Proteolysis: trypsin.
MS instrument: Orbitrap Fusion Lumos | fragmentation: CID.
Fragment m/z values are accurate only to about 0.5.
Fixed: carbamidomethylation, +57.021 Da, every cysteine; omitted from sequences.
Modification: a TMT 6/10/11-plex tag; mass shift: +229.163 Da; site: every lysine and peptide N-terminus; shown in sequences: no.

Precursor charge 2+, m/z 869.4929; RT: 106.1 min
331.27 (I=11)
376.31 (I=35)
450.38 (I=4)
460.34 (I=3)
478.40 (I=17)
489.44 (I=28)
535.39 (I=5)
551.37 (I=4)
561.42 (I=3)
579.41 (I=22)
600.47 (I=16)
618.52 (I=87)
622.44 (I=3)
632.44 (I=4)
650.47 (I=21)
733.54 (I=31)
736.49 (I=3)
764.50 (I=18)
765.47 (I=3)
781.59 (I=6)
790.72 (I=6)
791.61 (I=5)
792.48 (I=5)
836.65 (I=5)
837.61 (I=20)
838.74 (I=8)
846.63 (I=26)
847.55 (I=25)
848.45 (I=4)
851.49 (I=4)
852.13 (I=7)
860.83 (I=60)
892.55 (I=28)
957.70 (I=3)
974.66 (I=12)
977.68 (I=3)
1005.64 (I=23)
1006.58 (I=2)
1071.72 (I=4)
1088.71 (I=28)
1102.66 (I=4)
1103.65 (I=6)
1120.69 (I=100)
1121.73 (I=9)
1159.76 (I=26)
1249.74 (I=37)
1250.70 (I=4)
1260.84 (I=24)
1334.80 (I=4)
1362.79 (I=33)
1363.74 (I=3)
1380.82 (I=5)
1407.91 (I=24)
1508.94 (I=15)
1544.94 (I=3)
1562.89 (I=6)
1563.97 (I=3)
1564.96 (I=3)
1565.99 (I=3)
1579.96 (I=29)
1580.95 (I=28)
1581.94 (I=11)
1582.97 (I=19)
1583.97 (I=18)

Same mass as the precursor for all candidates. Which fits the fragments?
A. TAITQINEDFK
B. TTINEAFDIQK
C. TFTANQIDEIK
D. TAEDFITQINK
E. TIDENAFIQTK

Candidate C.

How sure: 0.99
Annotation: {"331.27": "b1", "376.31": "y1", "450.38": "a2", "460.34": "b2-H2O", "478.40": "b2", "489.44": "y2", "551.37": "a3", "561.42": "b3-H2O", "579.41": "b3", "600.47": "y3-H2O", "618.52": "y3", "622.44": "a4", "632.44": "b4-H2O", "650.47": "b4", "733.54": "y4", "736.49": "a5", "764.50": "b5", "765.47": "b5 isotope", "846.63": "y5", "860.83": "precursor-H2O++", "892.55": "b6", "957.70": "y6-NH3", "974.66": "y6", "977.68": "a7", "1005.64": "b7", "1006.58": "b7 isotope", "1071.72": "y7-NH3", "1088.71": "y7", "1102.66": "b8-H2O", "1103.65": "b8-NH3", "1120.69": "b8", "1121.73": "b8 isotope", "1159.76": "y8", "1249.74": "b9", "1250.70": "b9 isotope", "1260.84": "y9", "1334.80": "a10", "1362.79": "b10", "1363.74": "b10 isotope", "1407.91": "y10"}